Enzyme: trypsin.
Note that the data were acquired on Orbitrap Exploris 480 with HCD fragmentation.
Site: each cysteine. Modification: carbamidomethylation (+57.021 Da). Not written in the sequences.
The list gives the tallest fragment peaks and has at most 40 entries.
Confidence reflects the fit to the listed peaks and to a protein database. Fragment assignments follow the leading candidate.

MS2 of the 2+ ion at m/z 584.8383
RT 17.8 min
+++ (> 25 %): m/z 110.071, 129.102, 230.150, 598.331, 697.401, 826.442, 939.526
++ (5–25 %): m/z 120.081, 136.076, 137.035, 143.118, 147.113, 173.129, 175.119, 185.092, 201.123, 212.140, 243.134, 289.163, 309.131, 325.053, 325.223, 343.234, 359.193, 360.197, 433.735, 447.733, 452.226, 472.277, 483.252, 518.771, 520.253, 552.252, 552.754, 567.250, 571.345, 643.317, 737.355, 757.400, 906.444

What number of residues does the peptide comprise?
It has 10 residues.

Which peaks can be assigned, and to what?
y1 at 175.119 | b2-H2O at 212.140 | b2 at 230.150 | int IE at 243.134 | b3-H2O at 325.223 | b3 at 343.234 | b4 at 472.277 | b5 at 571.345 | y5 at 598.331 | y6 at 697.401 | y7 at 826.442 | y8 at 939.526

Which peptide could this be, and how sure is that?
TKIEVPPQTR [secure, 99%]

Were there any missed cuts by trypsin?
The count is 1, after K2.